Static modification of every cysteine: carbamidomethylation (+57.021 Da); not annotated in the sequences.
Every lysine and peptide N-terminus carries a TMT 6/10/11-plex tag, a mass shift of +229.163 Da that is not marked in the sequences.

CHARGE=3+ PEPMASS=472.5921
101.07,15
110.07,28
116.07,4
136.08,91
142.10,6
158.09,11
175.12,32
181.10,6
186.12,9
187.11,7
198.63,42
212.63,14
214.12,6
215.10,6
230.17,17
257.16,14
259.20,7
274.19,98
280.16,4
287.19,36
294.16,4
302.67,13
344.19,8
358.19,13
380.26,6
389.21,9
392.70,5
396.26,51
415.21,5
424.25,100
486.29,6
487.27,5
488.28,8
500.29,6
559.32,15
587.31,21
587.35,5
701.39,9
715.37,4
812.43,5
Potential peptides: {"GHYQNVVDVR": "very strong"}
Modifications: only the fixed ones | Elemental formula: C59[13C]4H99N18[15N]O18 | Calculated mass: 1414.7520 Da | Intensity explained: 85% | Backbone bonds with an ion: 9 of 9 | Neutral mass: 1414.754 Da | Residues the ladder does not order: none
Identified fragments: {"b2": 424.25, "y2": 274.19, "Y immonium": 136.08, "a2": 396.26, "b1": 287.19, "y1": 175.12, "H immonium": 110.07, "b3": 587.31, "whole tag": 230.17, "Q immonium": 101.07, "a3": 559.32, "b2++": 212.63, "y2-NH3": 257.16, "b4++": 358.19, "y1-NH3": 158.09, "y6": 701.39, "int(NV-CO)": 186.12, "y3": 389.21, "y4": 488.28, "int(VD-CO)": 187.11, "a1": 259.20, "int(VD)": 215.10, "int(NV)": 214.12, "b5++": 415.21, "y7-NH3": 812.43, "y5": 587.35, "b4": 715.37, "b3++": 294.16}

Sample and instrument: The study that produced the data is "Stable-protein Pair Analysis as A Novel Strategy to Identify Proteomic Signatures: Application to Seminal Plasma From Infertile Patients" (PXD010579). The sample was obtained from Homo sapiens. Cell-free seminal plasma; reduction with TCEP, alkylation with IAA, acetone precipitation, trypsin digestion; TMT 10-plex labelling, C18 clean-up; nano-LC C18 320 min gradient on LTQ-Orbitrap Velos, positive mode, top-50 HCD MS2. Experimental condition: material: seminal plasma. Proteins were subjected to digestion with trypsin. Fragmentation: HCD; instrument: LTQ Orbitrap Velos.